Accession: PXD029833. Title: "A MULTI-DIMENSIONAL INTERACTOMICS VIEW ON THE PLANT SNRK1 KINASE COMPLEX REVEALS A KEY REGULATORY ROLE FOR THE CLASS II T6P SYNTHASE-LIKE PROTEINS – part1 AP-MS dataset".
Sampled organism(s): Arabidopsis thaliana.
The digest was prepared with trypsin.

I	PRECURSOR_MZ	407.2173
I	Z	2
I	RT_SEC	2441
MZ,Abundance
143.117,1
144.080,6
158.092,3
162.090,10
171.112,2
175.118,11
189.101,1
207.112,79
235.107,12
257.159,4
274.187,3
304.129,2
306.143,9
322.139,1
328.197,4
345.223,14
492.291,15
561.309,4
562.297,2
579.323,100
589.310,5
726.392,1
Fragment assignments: 175.118 [y1 +R], 274.187 [y2 +V], 345.223 [y3 +A], 492.291 [y4 +F], 579.323 [y5 +S], 726.392 [y6 +F], 235.107 [b2 +SF], 322.139 [b3 +S], 158.092 [y1-NH3], 257.159 [y2-NH3], 328.197 [y3-NH3], 561.309 [y5-H2O], 562.297 [y5-NH3], 304.129 [b3-H2O], 207.112 [a2], 143.117 [internal-AV-CO], 171.112 [internal-AV], 306.143 [internal-SFA]
What it could be:
* SFSFAVR: 99%
Mods: none
Elemental formula: C38H56N10O10
Calculated mass: 812.4181 Da
Precursor mass error: +2.4 ppm
Intensity explained: 92%
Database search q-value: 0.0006
Order not shown by the fragments: none